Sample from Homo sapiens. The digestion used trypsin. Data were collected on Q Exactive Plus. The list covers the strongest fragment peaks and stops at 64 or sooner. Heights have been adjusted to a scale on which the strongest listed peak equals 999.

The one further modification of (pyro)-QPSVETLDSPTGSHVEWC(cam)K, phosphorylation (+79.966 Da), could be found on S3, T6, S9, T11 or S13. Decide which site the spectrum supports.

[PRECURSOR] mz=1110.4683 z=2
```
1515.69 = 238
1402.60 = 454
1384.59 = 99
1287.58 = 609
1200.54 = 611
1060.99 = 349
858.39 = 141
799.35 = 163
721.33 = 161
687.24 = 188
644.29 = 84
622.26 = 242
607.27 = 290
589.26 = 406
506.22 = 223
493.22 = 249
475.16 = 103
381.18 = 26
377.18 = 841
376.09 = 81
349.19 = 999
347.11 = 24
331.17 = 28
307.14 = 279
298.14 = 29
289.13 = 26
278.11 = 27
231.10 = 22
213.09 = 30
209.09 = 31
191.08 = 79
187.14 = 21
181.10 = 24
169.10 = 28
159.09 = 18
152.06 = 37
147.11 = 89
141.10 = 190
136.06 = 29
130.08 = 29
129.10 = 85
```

Answer: S3 ((pyro)-QPS(ph)VETLDSPTGSHVEWC(cam)K). Placement on S3 fits b3 at 376.09 and b4 at 475.16; placement on T6 does not. Checked against y11 at 1287.58, y12 at 1402.60 and y13 at 1515.69: S3 fits, no fit for S9. The ion evidence from y10 at 1200.54, y11 at 1287.58 and y12 at 1402.60 matches a modified S3 and not a modification on T11.

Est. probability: 99%
Ion assignments: 377.18 -> b4-H3PO4, 1200.54 -> y10, 1287.58 -> y11, 1402.60 -> y12, 607.27 -> b6-H3PO4, 307.14 -> y2, 493.22 -> y3, 622.26 -> y4, 1515.69 -> y13, 506.22 -> b5-H3PO4, 687.24 -> b6-H2O, 721.33 -> y5, 858.39 -> y6, 475.16 -> b4, 1384.59 -> y12-H2O, 147.11 -> y1, 129.10 -> y1-H2O, 644.29 -> y11^2, 376.09 -> b3, 191.08 -> b2-H2O, 209.09 -> b2, 213.09 -> internal-ET-H2O, 130.08 -> y1-NH3, 278.11 -> b3-H3PO4, 289.13 -> y2-H2O, 347.11 -> internal-WC(cam), 181.10 -> a2, 231.10 -> internal-ET, 159.09 -> immonium W